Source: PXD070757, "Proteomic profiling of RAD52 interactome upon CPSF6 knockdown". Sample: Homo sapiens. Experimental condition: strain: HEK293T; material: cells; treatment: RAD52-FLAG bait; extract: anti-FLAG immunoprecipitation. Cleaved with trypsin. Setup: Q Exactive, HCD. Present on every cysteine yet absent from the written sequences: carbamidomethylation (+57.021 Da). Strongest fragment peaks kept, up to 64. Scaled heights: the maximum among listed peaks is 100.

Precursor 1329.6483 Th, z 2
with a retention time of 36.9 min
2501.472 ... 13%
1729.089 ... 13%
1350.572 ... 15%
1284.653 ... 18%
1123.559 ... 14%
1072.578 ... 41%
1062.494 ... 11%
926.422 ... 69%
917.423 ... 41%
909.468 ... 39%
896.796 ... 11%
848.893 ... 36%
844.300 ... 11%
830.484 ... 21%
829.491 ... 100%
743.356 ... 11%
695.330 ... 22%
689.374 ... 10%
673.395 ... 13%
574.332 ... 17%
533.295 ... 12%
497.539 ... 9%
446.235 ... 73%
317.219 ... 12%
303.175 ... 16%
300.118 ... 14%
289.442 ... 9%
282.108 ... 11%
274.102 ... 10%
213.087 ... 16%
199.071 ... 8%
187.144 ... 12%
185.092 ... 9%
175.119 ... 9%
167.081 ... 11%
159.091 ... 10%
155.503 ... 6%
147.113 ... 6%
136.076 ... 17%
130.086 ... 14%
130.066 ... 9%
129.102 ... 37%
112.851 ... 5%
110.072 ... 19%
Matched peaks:
159.091	immonium W
167.081	internal PS-18
175.119	y1
185.092	internal PS
187.144	a2
213.087	internal PD
446.235	y4
574.332	y5
673.395	y6
829.491	y8
848.893	b16-18(2+)
917.423	b8
1072.578	y11
1284.653	y13
Best candidate: TLEDNSEKWAVTPDAGDGVVKPSSR [0.90]
Chemical formula: C113H180N32O42
Calculated monoisotopic mass: 2657.2933 Da
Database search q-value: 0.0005
Order taken from the database: T1-K8, W9-T12, P13-D14, A15-D17, G18-V19, P22-S24